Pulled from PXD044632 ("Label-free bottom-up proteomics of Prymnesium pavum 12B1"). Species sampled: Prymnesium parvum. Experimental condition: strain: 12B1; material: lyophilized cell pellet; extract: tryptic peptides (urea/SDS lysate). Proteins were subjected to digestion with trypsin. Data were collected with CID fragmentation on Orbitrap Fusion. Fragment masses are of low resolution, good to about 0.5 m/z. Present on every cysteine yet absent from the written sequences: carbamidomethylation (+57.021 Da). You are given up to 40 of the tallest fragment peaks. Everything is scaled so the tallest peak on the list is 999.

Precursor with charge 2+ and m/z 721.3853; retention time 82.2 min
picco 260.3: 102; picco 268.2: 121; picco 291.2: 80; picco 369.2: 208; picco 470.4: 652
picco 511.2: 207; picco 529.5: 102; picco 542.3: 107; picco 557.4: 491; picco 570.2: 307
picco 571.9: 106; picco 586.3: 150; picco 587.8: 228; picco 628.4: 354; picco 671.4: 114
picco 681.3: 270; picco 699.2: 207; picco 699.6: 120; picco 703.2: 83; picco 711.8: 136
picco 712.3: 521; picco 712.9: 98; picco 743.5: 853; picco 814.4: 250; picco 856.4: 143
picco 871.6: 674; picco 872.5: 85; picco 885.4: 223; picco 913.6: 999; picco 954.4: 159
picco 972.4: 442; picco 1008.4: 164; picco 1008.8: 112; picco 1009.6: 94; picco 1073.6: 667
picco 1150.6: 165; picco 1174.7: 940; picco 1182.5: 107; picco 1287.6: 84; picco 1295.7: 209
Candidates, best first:
#1 GPITCGIDASPILK 99%
Modifications: only the fixed ones; Share of listed intensity explained: 76%; Backbone bonds with an ion: 11 of 13; Protein match: Peptidase C1A papain C-terminal domain-containing protein (AB1Y20_021412, A0AB34JL53); Protein positions: 223-236; Taxon: Prymnesium parvum
Fragment matches:
picco 260.3: 102 y2; picco 268.2: 121 b3; picco 291.2: 80 ?; picco 369.2: 208 b4; picco 470.4: 652 y4
picco 511.2: 207 b5-18; picco 529.5: 102 ?; picco 542.3: 107 ?; picco 557.4: 491 y5; picco 570.2: 307 ?
picco 571.9: 106 ?; picco 586.3: 150 b6; picco 587.8: 228 y11(2+); picco 628.4: 354 y6; picco 671.4: 114 a7
picco 681.3: 270 b7-18; picco 699.2: 207 ?; picco 699.6: 120 ?; picco 703.2: 83 ?; picco 711.8: 136 ?
picco 712.3: 521 parent-18(2+); picco 712.9: 98 ?; picco 743.5: 853 y7; picco 814.4: 250 b8; picco 856.4: 143 y8
picco 871.6: 674 ?; picco 872.5: 85 ?; picco 885.4: 223 b9; picco 913.6: 999 y9; picco 954.4: 159 b10-18
picco 972.4: 442 b10; picco 1008.4: 164 ?; picco 1008.8: 112 ?; picco 1009.6: 94 ?; picco 1073.6: 667 y10
picco 1150.6: 165 ?; picco 1174.7: 940 y11; picco 1182.5: 107 b12; picco 1287.6: 84 y12; picco 1295.7: 209 b13